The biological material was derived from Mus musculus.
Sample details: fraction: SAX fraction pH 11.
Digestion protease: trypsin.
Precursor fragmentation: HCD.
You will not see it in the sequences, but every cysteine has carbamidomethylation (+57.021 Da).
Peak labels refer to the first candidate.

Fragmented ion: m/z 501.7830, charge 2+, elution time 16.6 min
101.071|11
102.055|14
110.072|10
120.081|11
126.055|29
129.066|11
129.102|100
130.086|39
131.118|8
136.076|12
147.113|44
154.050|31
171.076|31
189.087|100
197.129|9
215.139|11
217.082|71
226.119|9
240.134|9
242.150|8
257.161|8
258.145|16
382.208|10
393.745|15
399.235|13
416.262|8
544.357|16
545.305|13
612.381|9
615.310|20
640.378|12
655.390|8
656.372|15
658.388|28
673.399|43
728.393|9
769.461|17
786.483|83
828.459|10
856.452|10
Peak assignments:
101.071,immonium Q
102.055,immonium E
129.102,y1-H2O
130.086,y1-NH3
147.113,y1
189.087,a2
217.082,b2
242.150,internal-LQ
257.161,y2-H2O
258.145,y2-NH3
393.745,y6++
399.235,internal-IER
544.357,y4
615.310,b5
655.390,y5-H2O
656.372,y5-NH3
673.399,y5
728.393,b6
769.461,y6-NH3
786.483,y6
828.459,a7
856.452,b7
Assignment: SEIERLQK, 99%
Modified residues: none
Elemental formula: C42H75N13O15
Theoretical neutral mass: 1001.5506 Da
Mass error: +0.9 ppm
Share of listed intensity explained: 72%
Bond coverage: 6 of 7
Taxon: Mus musculus
Measured neutral mass: 1001.551 Da
Order taken from the database: S1-E2